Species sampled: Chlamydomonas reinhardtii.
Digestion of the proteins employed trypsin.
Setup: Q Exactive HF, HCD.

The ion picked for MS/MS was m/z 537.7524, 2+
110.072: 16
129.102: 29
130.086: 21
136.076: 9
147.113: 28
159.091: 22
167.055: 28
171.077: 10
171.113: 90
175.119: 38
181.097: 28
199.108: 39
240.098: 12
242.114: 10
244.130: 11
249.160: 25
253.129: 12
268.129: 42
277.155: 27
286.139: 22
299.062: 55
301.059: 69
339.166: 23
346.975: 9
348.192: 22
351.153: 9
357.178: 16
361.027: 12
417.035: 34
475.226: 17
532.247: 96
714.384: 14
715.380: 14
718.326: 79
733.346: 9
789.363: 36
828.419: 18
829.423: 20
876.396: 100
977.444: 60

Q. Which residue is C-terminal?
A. Arginine, i.e. R.

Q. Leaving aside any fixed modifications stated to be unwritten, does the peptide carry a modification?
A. None to report.

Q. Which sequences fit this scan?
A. PTSAWGGGGER
Est. probability: 99%
Could also be: none

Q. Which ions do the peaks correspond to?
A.
ion	m/z
imm. W	159.091
a2	171.113
y1	175.119
b2-H2O	181.097
b2	199.108
b3-H2O	268.129
b3	286.139
b4-H2O	339.166
y7-NH3(2+)	351.153
b4	357.178
y5	475.226
y6	532.247
y7	718.326
y8	789.363
y9	876.396
y10	977.444

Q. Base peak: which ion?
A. m/z 876.396: y9, the last 9 residues (SAWGGGGER), charge 1+.

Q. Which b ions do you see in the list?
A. b2, b3 and b4.

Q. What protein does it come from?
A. Ion transport domain-containing protein (CHLRE_10g434600v5, A0A2K3DA34), residues 1132 to 1142.

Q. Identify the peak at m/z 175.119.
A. Peak m/z 175.119 -> y1: the last residue (R), charge 1+.